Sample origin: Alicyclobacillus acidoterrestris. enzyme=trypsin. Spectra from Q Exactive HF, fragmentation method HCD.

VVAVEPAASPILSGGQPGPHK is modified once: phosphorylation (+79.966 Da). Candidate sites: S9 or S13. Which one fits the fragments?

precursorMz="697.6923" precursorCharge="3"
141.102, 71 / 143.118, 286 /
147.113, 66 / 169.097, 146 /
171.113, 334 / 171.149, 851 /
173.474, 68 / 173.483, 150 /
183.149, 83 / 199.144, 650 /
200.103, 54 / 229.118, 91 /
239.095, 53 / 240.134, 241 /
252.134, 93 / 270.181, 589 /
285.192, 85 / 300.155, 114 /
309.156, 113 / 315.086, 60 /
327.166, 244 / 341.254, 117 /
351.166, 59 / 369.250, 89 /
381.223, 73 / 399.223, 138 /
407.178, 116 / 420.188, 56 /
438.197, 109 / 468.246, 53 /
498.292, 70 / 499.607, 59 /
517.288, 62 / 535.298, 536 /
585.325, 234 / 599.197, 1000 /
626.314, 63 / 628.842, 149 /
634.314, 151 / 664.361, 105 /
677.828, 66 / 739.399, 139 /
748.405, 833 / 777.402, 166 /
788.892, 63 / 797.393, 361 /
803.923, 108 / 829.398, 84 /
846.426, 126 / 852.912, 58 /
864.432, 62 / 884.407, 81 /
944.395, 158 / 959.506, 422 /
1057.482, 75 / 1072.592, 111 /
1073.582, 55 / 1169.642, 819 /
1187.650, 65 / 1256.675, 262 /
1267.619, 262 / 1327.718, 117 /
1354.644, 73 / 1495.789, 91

Modification site S13, peptide VVAVEPAASPILS(+79.97)GGQPGPHK. S13 accounts for y12++ at 634.314, y9 at 944.395 and y12 at 1267.619, which S9 cannot do.

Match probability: 0.99
Ion assignments: a2 at 171.149, y16-H3PO4++ at 748.405, y12-H3PO4 at 1169.642, b2 at 199.144, b3 at 270.181, y5 at 535.298, y10-H3PO4 at 959.506, y16++ at 797.393, int(VA) at 171.113, int(VA-CO) at 143.118, y13-H3PO4 at 1256.675, y12 at 1267.619, int(PAAS) at 327.166, int(PAA) at 240.134, y12-H3PO4++ at 585.325, y8 at 777.402, y9 at 944.395, y12++ at 634.314, y13-H3PO4++ at 628.842, int(PA) at 169.097, int(VAVE) at 399.223, y9-H3PO4 at 846.426, a4 at 341.254, y14-H3PO4 at 1327.718, int(AVE) at 300.155, y11-H3PO4 at 1072.592, y14-H3PO4++ at 664.361, int(PGP) at 252.134, y16-H3PO4 at 1495.789, int(VE) at 229.118, b4 at 369.250, y10 at 1057.482, y13 at 1354.644, y3 at 381.223, int(PA-CO) at 141.102, b5 at 498.292, y1 at 147.113, y13++ at 677.828, y17-H2O++ at 852.912